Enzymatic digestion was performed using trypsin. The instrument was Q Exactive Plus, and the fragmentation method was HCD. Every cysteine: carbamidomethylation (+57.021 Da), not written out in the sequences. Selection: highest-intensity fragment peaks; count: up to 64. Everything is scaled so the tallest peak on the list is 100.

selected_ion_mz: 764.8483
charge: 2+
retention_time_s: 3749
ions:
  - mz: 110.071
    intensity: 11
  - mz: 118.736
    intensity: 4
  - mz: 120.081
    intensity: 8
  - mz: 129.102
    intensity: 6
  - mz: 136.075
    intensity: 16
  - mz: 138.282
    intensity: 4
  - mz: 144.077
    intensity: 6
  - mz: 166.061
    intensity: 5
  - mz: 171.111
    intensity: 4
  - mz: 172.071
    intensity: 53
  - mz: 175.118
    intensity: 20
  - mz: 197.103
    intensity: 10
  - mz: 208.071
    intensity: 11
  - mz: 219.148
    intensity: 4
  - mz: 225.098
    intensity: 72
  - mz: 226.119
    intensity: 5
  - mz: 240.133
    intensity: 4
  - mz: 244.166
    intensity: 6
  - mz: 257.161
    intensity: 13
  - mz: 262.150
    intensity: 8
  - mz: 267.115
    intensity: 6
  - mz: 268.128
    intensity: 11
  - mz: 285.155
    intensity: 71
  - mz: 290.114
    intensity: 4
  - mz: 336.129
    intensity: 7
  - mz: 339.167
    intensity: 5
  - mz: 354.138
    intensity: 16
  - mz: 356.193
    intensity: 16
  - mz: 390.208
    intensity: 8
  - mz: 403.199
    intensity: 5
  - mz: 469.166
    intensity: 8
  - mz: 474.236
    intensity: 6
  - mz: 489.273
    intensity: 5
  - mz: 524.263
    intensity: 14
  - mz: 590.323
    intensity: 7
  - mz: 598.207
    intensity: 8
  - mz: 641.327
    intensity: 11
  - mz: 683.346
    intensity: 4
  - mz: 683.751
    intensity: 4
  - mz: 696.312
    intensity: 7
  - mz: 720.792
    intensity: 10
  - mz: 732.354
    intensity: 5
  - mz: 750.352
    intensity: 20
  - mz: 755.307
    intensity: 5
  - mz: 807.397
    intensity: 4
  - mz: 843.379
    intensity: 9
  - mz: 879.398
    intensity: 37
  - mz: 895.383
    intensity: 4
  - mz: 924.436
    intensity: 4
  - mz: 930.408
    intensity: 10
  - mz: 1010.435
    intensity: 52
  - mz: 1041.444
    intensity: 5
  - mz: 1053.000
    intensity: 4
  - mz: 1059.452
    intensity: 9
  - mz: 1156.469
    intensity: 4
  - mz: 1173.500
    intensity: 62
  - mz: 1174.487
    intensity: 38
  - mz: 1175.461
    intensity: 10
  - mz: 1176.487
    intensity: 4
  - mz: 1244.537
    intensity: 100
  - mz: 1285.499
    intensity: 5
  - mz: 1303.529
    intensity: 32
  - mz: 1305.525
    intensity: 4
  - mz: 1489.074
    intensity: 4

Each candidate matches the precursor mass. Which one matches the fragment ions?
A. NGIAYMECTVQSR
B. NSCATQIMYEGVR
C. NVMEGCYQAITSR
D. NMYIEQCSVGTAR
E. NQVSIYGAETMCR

Option A. b and y ions that find a matching peak: 13 for A, 1 for B, 2 for C, 3 for D and 1 for E.

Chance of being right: 99%
Peak assignments: y10 at 1244.537 | b3 at 285.155 | y9 at 1173.500 | b2 at 172.071 | y8 at 1010.435 | y7 at 879.398 | y6 at 750.352 | y1 at 175.118 | b4 at 356.193 | Imm-Y at 136.075 | a3 at 257.161 | b3-NH3 at 268.128 | y3 at 390.208 | y2 at 262.150 | y5 at 590.323 | a2 at 144.077 | y4 at 489.273 | b4-NH3 at 339.167 | internal-GI at 171.111 | y9-NH3 at 1156.469
Likely co-fragmented peptide: SHEDESFGDFAMR [z=2] - b2 at 225.098 | b3 at 354.138 | b4 at 469.166 | y4 at 524.263 | b5 at 598.207 | y6 at 696.312 | y7 at 843.379 | y8 at 930.408 | y9 at 1059.452 | y11 at 1303.529